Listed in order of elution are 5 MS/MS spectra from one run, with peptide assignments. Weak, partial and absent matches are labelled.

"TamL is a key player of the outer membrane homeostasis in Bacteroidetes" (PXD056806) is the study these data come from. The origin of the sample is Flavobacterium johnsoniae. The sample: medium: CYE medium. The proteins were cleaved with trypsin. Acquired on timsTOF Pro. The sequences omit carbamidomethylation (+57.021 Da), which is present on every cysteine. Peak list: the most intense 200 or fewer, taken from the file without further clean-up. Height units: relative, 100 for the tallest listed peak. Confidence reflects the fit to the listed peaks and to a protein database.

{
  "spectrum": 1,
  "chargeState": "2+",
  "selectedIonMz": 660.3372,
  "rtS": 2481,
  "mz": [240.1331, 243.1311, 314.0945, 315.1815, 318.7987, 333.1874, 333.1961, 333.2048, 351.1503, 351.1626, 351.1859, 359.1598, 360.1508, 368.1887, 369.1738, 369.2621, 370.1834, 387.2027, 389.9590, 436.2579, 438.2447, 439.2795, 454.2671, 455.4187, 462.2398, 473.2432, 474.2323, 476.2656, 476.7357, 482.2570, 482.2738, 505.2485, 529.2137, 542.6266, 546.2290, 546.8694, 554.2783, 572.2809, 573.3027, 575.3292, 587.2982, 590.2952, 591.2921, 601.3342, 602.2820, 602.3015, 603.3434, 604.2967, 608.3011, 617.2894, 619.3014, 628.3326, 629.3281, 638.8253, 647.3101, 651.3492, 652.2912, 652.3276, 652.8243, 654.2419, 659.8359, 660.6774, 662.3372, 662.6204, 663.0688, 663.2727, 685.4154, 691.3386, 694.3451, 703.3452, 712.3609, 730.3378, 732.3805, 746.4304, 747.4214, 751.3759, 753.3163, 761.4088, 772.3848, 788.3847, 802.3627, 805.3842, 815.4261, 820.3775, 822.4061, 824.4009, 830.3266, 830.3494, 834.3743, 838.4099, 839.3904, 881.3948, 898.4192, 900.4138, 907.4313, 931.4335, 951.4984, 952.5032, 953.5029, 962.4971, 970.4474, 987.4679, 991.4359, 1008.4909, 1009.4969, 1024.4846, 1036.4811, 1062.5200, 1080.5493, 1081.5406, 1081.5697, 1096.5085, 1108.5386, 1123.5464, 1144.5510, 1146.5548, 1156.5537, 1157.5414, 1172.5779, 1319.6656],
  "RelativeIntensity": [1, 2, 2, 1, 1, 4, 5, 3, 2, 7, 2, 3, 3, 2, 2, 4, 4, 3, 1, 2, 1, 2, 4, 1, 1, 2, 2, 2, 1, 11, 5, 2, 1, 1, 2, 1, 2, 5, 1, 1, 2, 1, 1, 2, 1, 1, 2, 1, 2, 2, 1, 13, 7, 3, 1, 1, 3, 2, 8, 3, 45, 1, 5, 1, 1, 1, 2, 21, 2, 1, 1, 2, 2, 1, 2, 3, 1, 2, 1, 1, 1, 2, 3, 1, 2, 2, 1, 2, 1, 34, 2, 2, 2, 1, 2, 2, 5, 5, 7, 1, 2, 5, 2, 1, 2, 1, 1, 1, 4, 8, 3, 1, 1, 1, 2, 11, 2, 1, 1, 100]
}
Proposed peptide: (pyro)-QKELFTQEWK (confidence 0.99)
Interpreted peaks: y2 +WK (333.1961), y3 +E (462.2398), y4 +Q (590.2952), y5 +T (691.3386), y6 +F (838.4099), y7 +L (951.4984), y8 +E (1080.5493), b2 +(pyro)-QK (240.1331), b3 +E (369.1738), b4 +L (482.2570), b5 +F (629.3281), b8 +TQE (987.4679), y2-H2O (315.1815), y4-H2O (572.2809), y8-H2O (1062.5200), b3-H2O (351.1626), b6-H2O (712.3609), b8-NH3 (970.4474), b9-NH3 (1156.5537), a4 (454.2671), a5 (601.3342), precursor (1319.6656), y7 iso1 (952.5032)

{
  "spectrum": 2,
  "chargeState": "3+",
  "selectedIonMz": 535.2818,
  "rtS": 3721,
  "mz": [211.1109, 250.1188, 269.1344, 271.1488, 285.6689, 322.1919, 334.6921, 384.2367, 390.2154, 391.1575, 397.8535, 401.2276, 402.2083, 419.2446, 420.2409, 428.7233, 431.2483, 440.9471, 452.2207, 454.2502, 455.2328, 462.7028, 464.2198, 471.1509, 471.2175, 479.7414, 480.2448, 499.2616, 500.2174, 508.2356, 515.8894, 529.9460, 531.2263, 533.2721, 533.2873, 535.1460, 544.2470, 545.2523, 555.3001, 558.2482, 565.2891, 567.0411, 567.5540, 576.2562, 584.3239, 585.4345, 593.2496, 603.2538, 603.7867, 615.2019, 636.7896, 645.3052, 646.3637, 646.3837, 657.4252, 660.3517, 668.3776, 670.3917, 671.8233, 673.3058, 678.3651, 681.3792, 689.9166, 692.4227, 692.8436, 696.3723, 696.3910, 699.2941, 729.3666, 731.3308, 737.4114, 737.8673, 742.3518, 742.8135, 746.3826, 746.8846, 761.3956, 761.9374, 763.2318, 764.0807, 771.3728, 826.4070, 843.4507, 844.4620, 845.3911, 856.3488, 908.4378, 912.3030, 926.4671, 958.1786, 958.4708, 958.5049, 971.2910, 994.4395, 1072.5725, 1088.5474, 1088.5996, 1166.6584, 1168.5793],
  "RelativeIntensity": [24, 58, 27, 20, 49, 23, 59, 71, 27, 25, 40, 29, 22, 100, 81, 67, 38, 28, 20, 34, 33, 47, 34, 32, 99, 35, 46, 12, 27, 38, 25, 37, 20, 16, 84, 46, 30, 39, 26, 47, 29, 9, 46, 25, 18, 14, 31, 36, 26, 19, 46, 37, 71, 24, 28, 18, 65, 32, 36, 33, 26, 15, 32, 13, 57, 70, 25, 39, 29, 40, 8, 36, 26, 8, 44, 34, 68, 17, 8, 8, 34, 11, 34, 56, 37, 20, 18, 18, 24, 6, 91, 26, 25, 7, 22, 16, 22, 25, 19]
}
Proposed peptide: INRPSQFDLNPFR (confidence 0.99)
Interpreted peaks: y2 +FR (322.1919), y3 +P (419.2446), y4 +N (533.2873), y5 +L (646.3637), y6 +D (761.3956), b3 +INR (384.2367), b6 +PSQ (696.3723), b7 +F (843.4507), b8 +D (958.4708), b8++ (479.7414), y3-H2O (401.2276), y3-NH3 (402.2083), b2-NH3 (211.1109), b6-H2O (678.3651), b7-NH3 (826.4070), b10-NH3 (1168.5793)

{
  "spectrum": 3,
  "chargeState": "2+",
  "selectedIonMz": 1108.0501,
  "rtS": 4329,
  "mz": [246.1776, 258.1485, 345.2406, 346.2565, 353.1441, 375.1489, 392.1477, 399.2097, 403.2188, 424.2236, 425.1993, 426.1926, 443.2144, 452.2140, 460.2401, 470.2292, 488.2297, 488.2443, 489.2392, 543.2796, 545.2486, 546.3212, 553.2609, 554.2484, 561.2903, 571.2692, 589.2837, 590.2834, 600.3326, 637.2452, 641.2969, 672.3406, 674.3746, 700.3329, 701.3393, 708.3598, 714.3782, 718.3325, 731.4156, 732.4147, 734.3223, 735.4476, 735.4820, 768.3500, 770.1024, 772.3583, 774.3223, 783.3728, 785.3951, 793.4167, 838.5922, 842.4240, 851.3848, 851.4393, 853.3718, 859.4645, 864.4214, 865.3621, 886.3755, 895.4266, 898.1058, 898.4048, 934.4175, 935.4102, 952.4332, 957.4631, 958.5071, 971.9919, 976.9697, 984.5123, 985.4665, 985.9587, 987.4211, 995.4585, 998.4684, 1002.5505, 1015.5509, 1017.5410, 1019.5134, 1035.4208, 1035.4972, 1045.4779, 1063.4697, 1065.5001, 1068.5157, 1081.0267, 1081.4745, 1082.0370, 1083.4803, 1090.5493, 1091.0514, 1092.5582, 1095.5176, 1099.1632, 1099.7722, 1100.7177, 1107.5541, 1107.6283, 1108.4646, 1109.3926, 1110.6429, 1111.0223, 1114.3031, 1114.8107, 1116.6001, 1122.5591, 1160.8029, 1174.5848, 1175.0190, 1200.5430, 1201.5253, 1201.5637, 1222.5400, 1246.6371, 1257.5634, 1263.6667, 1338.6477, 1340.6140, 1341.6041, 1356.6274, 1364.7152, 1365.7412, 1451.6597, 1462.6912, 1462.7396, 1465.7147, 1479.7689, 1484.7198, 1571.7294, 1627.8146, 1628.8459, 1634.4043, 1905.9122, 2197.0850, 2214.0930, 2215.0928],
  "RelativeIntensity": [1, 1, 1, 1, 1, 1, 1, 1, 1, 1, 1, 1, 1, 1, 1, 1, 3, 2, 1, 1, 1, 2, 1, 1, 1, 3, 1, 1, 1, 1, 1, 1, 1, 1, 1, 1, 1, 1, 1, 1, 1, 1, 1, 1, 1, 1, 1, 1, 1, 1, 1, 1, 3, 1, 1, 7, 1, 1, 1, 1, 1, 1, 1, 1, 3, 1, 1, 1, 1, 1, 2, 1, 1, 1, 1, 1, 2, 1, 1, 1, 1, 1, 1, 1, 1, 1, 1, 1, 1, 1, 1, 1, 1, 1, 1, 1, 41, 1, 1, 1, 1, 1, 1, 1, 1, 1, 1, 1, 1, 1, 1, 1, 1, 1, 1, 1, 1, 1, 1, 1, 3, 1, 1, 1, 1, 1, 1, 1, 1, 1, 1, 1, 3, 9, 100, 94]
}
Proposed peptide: EGSTLTFDTFTGVQNASNVVK (confidence 0.90)
Interpreted peaks: y2 +VK (246.1776), y5 +SNV (546.3212), y7 +NA (731.4156), y8 +Q (859.4645), y10 +GV (1015.5509), y11 +T (1116.6001), y12 +F (1263.6667), y13 +T (1364.7152), y14 +D (1479.7689), y16++ +TF (864.4214), b4 (375.1489), b5 +L (488.2297), b6 +T (589.2837), b8 +FD (851.3848), b9 +T (952.4332), b11 +FT (1200.5430), b12 +G (1257.5634), b13 +V (1356.6274), y6-NH3 (600.3326), y7-NH3 (714.3782), y8-NH3 (842.4240), y12-NH3 (1246.6371), y14-NH3 (1462.7396), b5-H2O (470.2292), b6-H2O (571.2692), b7-H2O (718.3325), b9-H2O (934.4175), b10-H2O (1081.4745), a5 (460.2401), a6 (561.2903), precursor (2215.0928), y7 iso1 (732.4147)

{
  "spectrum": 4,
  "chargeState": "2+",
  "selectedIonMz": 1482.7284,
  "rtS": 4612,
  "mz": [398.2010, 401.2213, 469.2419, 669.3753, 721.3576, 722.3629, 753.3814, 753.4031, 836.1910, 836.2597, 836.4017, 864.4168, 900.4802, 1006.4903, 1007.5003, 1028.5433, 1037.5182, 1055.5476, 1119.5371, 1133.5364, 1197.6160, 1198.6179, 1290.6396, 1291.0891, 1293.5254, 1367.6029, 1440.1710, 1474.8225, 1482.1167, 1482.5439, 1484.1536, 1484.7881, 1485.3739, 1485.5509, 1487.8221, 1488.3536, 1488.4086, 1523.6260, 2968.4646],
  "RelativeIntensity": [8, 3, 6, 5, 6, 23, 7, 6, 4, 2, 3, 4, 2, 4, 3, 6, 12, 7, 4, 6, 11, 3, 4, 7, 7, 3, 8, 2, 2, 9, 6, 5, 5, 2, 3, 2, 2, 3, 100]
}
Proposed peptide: GTTQVGNIQGVAAPEWTFTGLDPATNYR (confidence 0.60)
Interpreted peaks: y6 (721.3576), y9 +GLD (1006.4903), b11 (1055.5476), b13 +AA (1197.6160), b5-H2O (469.2419), b8-H2O (753.3814), b11-H2O (1037.5182), y9 iso1 (1007.5003), b13 iso1 (1198.6179)

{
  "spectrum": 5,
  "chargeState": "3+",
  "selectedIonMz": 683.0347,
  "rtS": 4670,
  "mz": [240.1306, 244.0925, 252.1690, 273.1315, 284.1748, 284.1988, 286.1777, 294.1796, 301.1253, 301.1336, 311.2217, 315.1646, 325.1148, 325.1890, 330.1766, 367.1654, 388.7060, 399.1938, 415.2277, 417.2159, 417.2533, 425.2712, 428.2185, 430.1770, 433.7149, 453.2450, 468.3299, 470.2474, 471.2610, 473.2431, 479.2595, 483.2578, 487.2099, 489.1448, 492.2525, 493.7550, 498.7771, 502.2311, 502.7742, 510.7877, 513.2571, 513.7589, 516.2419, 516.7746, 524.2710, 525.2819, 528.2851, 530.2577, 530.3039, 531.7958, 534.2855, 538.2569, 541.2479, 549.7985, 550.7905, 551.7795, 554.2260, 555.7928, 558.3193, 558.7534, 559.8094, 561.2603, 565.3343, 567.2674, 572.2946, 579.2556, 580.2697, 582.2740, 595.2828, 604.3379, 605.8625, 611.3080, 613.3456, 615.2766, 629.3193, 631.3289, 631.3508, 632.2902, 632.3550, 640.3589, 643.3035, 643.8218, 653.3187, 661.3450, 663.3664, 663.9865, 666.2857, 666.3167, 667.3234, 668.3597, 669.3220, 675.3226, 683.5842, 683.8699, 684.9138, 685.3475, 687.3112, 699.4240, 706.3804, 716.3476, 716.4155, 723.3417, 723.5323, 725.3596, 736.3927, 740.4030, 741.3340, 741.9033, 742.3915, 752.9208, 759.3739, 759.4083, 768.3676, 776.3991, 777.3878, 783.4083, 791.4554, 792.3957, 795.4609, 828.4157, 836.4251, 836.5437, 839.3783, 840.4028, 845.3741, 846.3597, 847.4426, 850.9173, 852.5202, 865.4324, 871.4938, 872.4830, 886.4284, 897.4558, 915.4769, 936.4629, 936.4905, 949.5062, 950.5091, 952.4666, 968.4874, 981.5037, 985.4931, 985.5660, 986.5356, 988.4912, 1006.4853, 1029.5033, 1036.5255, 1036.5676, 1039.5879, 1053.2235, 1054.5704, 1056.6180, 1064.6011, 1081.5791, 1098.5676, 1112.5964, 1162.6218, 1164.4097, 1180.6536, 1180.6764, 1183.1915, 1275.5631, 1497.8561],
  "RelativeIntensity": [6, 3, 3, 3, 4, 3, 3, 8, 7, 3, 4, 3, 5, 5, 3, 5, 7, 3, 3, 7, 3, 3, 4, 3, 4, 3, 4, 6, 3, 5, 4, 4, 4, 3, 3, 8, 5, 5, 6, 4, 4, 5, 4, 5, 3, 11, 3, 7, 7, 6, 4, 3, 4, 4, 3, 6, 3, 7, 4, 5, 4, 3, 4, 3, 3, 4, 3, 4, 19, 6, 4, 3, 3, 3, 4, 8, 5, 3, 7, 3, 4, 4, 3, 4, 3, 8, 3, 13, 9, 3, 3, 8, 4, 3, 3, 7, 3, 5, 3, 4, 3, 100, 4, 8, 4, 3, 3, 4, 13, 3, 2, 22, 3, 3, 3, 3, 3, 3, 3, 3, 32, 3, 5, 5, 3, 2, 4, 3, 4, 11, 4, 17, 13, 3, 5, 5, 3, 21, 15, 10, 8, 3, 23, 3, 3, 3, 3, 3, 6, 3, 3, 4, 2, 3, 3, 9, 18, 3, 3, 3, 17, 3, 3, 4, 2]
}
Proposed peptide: TAVSNGVEQVIILGAGFDTR (confidence 0.99)
Interpreted peaks: y4 (538.2569), y5 +G (595.2828), y6 +A (666.3167), y7 +G (723.3417), y8 +L (836.4251), y9 +I (949.5062), y10++ +I (531.7958), y14++ (759.4083), b5 (473.2431), b6 +G (530.2577), b7 +V (629.3193), b9 +EQ (886.4284), b10 +V (985.4931), b11 +I (1098.5676), b7-H2O (611.3080), b8-NH3 (741.3340), b10-NH3 (968.4874), int. ILG (284.1988), y6 iso1 (667.3234), y9 iso1 (950.5091)